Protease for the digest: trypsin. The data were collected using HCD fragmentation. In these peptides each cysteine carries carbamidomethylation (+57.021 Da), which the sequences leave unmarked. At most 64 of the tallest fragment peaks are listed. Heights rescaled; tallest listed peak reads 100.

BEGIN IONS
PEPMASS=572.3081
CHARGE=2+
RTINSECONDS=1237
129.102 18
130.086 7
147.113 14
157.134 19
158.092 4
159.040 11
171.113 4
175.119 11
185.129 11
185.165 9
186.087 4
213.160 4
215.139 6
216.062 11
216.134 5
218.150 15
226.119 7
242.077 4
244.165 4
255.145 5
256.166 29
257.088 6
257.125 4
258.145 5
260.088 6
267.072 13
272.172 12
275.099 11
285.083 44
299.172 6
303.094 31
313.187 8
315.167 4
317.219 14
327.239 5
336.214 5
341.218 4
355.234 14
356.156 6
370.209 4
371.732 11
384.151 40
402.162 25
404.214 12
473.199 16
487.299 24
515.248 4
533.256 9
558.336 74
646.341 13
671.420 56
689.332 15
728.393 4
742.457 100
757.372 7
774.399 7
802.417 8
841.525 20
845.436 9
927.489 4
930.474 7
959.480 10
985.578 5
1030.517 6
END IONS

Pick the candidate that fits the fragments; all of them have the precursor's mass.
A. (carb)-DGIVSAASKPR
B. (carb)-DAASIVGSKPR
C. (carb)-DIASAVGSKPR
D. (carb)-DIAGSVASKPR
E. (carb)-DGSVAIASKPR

E
Looking at matched b and y ions, we get 8 for A, 5 for B, 5 for C, 6 for D and 15 for E.

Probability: 0.99
Peak assignments: 175.119 is y1; 272.172 is y2; 487.299 is y4; 558.336 is y5; 671.420 is y6; 336.214 is y6++; 742.457 is y7; 371.732 is y7++; 841.525 is y8; 985.578 is y10; 159.040 is b1; 216.062 is b2; 303.094 is b3; 402.162 is b4; 473.199 is b5; 158.092 is y1-NH3; 255.145 is y2-NH3; 285.083 is b3-H2O; 384.151 is b4-H2O; 275.099 is a3; 157.134 is int(AI-CO); 171.113 is int(VA); 185.129 is int(AI); 216.134 is int(SK); 256.166 is int(AIA); 258.145 is int(SVA); 313.187 is int(SKP); 315.167 is int(GSVA); 355.234 is int(VAIA)